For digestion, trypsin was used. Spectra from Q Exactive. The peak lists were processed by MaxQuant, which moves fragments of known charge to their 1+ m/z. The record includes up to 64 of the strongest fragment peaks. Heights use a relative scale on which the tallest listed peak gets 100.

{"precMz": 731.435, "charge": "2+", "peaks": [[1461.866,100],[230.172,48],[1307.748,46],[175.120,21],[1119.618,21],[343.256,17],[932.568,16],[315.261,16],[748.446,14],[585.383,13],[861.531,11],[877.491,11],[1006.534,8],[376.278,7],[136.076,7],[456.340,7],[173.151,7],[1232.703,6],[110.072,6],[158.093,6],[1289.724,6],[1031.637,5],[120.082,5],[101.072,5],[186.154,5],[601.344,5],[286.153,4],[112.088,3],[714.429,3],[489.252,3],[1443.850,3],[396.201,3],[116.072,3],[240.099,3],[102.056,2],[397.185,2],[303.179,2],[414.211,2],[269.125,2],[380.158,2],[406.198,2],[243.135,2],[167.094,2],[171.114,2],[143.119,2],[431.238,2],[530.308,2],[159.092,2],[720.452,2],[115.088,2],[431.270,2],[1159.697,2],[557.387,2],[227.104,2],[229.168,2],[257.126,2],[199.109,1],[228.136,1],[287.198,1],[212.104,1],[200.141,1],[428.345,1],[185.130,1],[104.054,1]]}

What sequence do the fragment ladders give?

The 2+ precursor ion, m/z 731.435, has neutral mass 1460.855 Da.

The y series is read from the C-terminus and starts from water plus a proton (19.018):
y1 175.120: +156.102 = R
y2 303.179: +128.059 = Q
y3 431.238: +128.059 = Q
y4 530.308: +99.070 = V
y5 601.344: +71.036 = A
y6 714.429: +113.085 = L/I
y7 877.491: +163.062 = Y
y8 1006.534: +129.043 = E
y9 1119.618: +113.084 = L/I
Gap between the last y ion and the whole peptide (MH+): 342.24 = L/I with the terminal +229.16

b fragments, read from the N-terminus, starting with one proton (1.007):
b1 343.256: +342.249 = L/I with the terminal +229.16
b2 456.340: +113.084 = L/I
b3 585.383: +129.043 = E
b4 748.446: +163.063 = Y
b5 861.531: +113.085 = L/I
b6 932.568: +71.037 = A
b7 1031.637: +99.069 = V
b8 1159.697: +128.060 = Q
Delta mass, final b ion to full peptide (MH+ minus water): 284.16 = maybe Q + R; order not shown

For the matched peptide, [+229.1629]-ILEYLAVQQR, the calculated mass is 1460.855 Da. The mass differences alone cannot distinguish L from I.

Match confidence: near certain
Peak assignments:
prec+	1461.866
whole tag	230.172
y1+	175.120
y9+	1119.618
b1+	343.256
b6+	932.568
a1+	315.261
b4+	748.446
b3+	585.383
b5+	861.531
y7+	877.491
y8+	1006.534
Imm-Y	136.076
b2+	456.340
y1-NH3+	158.093
b7+	1031.637
Imm-Q	101.072
y5+	601.344
y2-NH3+	286.153
Imm-R-NH3	112.088
y6+	714.429
Imm-E	102.056
y2+	303.179
y3-NH3+	414.211
LEY internal	406.198
y3+	431.238
y4+	530.308
a4+	720.452
b8+	1159.697
a3+	557.387
a2+	428.345